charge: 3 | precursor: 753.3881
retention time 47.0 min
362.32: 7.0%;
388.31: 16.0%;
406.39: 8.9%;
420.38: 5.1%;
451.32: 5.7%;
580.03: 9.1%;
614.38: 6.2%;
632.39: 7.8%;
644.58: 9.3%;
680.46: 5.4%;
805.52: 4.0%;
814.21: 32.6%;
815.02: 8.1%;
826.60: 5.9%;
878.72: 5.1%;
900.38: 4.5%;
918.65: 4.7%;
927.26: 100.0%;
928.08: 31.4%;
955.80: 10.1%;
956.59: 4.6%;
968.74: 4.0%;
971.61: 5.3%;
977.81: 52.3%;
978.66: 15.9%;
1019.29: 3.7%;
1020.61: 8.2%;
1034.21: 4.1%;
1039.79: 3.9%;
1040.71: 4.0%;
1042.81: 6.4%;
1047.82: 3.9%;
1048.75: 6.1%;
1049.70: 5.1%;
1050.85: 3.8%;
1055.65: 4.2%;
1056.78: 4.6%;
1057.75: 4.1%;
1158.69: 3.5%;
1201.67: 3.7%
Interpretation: [iTRAQ8plex]-TPEPLEEGLAEEAGRAER
Match probability: 90%
Not ruled out: -
Calculated monoisotopic mass: 2257.1493 Da | Mass error: -3.0 ppm | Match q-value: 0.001 | Observed mass: 2257.142 Da | Residues the ladder does not order: P4-E6, G8-A16
Assigned peaks: y11 = 1158.69; y11++ = 580.03; y12++ = 644.58; y15++ = 814.21; y16++ = 878.72; y17++ = 927.26; b1 = 406.39; b3 = 632.39; b6 = 971.61; b16++ = 977.81; b17++ = 1042.81; y8-NH3 = 900.38; b3-H2O = 614.38

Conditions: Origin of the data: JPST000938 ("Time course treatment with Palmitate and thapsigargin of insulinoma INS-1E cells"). The sample comes from Rattus rattus. Experimental condition: material: INS-1E insulinoma cells; strain: INS-1E. The digesting enzyme was trypsin. Precursors were fragmented using CID; instrument: LTQ Orbitrap Velos. Expect fragment mass errors of up to 0.5 m/z.